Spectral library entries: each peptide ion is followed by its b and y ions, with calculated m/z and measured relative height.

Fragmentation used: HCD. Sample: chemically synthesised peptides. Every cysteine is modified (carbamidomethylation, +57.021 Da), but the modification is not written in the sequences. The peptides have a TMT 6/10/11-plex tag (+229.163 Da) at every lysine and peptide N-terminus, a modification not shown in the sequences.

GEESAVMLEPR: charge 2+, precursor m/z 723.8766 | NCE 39
mz 175.119 abund 16 "y1+";
mz 272.172 abund 100 "y2+";
mz 287.192 abund 4 "b1+";
mz 401.214 abund 1 "y3+";
mz 416.234 abund 7 "b2+";
mz 514.298 abund 1 "y4+";
mz 545.277 abund 7 "b3+";
mz 632.309 abund 7 "b4+";
mz 645.339 abund 2 "y5+";
mz 703.346 abund 20 "b5+";
mz 744.407 abund 1 "y6+";
mz 802.414 abund 24 "b6+";
mz 815.444 abund 2 "y7+";
mz 902.476 abund 4 "y8+";
mz 933.455 abund 17 "b7+";
mz 1031.519 abund 3 "y9+";
mz 1046.539 abund 7 "b8+";
mz 1160.562 abund 1 "y10+";
mz 1175.582 abund 9 "b9+"

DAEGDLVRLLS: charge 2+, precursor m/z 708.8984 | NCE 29
mz 219.134 abund 6 "y2+";
mz 345.197 abund 33 "b1+";
mz 416.234 abund 8 "b2+";
mz 488.319 abund 5 "y4+";
mz 543.293 abund 48 "b8++";
mz 545.277 abund 21 "b3+";
mz 587.388 abund 3 "y5+";
mz 599.835 abund 24 "b9++";
mz 602.298 abund 4 "b4+";
mz 656.377 abund 80 "b10++";
mz 700.472 abund 43 "y6+";
mz 717.325 abund 100 "b5+";
mz 830.409 abund 20 "b6+";
mz 872.520 abund 15 "y8+";
mz 929.478 abund 8 "b7+";
mz 1001.563 abund 5 "y9+";
mz 1072.600 abund 16 "y10+"

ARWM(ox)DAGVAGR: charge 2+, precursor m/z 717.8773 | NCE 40
mz 175.119 abund 39 "y1+";
mz 232.140 abund 7 "y2+";
mz 301.207 abund 11 "b1+";
mz 303.178 abund 7 "y3+";
mz 402.246 abund 2 "y4+";
mz 453.229 abund 1 "b5++";
mz 457.308 abund 17 "b2+";
mz 459.267 abund 7 "y5+";
mz 517.258 abund 3 "b7++";
mz 530.305 abund 100 "y6+";
mz 643.388 abund 2 "b3+";
mz 645.331 abund 9 "y7+";
mz 905.450 abund 3 "b5+";
mz 1033.509 abund 1 "b7+"

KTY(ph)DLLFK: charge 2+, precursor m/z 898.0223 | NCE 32
mz 376.276 abund 93 "y1+";
mz 523.344 abund 68 "y2+";
mz 523.770 abund 6 "b4++";
mz 580.312 abund 3 "b5++";
mz 587.428 abund 59 "b1+";
mz 636.428 abund 20 "y3+";
mz 636.854 abund 12 "b6++";
mz 688.476 abund 9 "b2+";
mz 710.388 abund 11 "b7++";
mz 749.512 abund 100 "y4+";
mz 864.539 abund 11 "y5+";
mz 931.505 abund 4 "b3+";
mz 1046.532 abund 87 "b4+";
mz 1107.569 abund 6 "y6+";
mz 1159.616 abund 17 "b5+";
mz 1208.617 abund 24 "y7+";
mz 1272.701 abund 26 "b6+";
mz 1419.769 abund 28 "b7+"

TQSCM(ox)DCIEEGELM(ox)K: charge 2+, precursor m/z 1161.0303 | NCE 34
mz 331.218 abund 49 "b1+";
mz 376.276 abund 100 "y1+";
mz 459.276 abund 47 "b2+";
mz 523.311 abund 31 "y2+";
mz 546.308 abund 37 "b3+";
mz 636.395 abund 27 "y3+";
mz 706.339 abund 32 "b4+";
mz 822.459 abund 38 "y5+";
mz 853.375 abund 7 "b5+";
mz 951.502 abund 21 "y6+";
mz 968.401 abund 37 "b6+";
mz 1080.544 abund 19 "y7+";
mz 1241.516 abund 11 "b8+";
mz 1353.659 abund 22 "y9+";
mz 1370.559 abund 7 "b9+";
mz 1468.686 abund 7 "y10+";
mz 1499.601 abund 7 "b10+";
mz 1685.665 abund 8 "b12+"

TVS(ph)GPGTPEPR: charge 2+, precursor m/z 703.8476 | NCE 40
mz 175.119 abund 20 "y1+";
mz 272.172 abund 100 "y2+";
mz 331.218 abund 24 "b1+";
mz 430.286 abund 12 "b2+";
mz 498.267 abund 11 "y4+";
mz 599.315 abund 1 "y5+";
mz 753.389 abund 6 "y7+";
mz 808.380 abund 1 "b6+";
mz 810.410 abund 13 "y8+"